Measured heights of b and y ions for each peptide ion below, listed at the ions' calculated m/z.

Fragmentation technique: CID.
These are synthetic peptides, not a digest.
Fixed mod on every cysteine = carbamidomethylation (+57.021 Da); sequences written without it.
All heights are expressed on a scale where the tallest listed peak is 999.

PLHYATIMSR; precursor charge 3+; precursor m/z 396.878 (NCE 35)
175.119 321 y1
197.099 143 y3^2
211.144 107 b2
253.641 250 y4^2
256.137 285 b4^2
262.151 500 y2
291.655 999 b5^2
304.165 178 y5^2
342.179 606 b6^2
348.203 250 b3
393.191 357 y3
421.215 36 y7^2
464.241 107 b8^2
489.745 71 y8^2
506.276 642 y4
511.266 143 b4
546.287 107 y9^2
582.303 500 b5
607.323 856 y5
678.360 71 y6
683.351 428 b6
796.435 107 b7

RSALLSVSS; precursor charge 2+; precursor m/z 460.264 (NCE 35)
193.082 410 y2
292.150 10 y3
315.178 10 b3
364.227 200 b7^2
379.182 40 y4
407.743 320 b8^2
428.262 50 b4
492.266 30 y5
541.346 70 b5
628.378 60 b6
727.446 999 b7
814.478 70 b8

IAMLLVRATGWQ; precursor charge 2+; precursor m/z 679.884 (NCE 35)
316.169 60 b3
333.156 150 y2
359.685 50 y6^2
390.177 260 y3
399.257 20 b7^2
409.219 30 y7^2
429.253 90 b4
491.225 190 y4
513.810 60 b10^2
522.303 20 y9^2
542.337 190 b5
562.262 180 y5
587.824 80 y10^2
606.850 470 b11^2
623.342 160 y11^2
641.405 210 b6
718.363 230 y6
797.507 240 b7
817.432 330 y7
868.544 210 b8
930.516 140 y8
969.591 999 b9
1026.613 270 b10
1043.600 60 y9
1174.640 20 y10
1212.692 450 b11

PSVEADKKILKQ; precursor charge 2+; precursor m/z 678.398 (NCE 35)
275.171 40 y2
284.160 10 b3
388.255 30 y3
413.203 40 b4
484.240 30 b5
484.774 20 b9^2
501.340 20 y4
536.822 10 y9^2
541.316 110 b10^2
586.356 90 y10^2
599.267 110 b6
605.364 999 b11^2
629.434 110 y5
727.362 40 b7
757.529 140 y6
855.457 50 b8
872.556 50 y7
943.594 80 y8
968.541 80 b9
1072.636 40 y9
1081.625 180 b10
1171.704 10 y10
1209.720 30 b11

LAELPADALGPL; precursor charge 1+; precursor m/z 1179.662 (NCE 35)
427.255 30 b4
470.297 20 y5
585.324 20 y6
595.345 30 b6
710.372 150 b7
753.414 609 y8
781.409 529 b8
866.498 270 y9
894.493 809 b9
951.515 999 b10
995.541 70 y10
1048.567 60 b11
1066.578 20 y11

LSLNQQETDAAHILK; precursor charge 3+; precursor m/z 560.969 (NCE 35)
201.123 90 b2
260.197 20 y2
326.711 20 y6^2
373.281 30 y3
384.224 30 y7^2
428.250 40 b4
434.748 70 y8^2
499.269 20 y9^2
510.340 40 y4
581.377 40 y5
627.328 60 y11^2
652.414 70 y6
684.367 500 b6
711.355 40 b13^2
740.891 999 y13^2
767.441 80 y7
784.407 639 y14^2
813.410 20 b7
868.489 50 y8
997.531 20 y9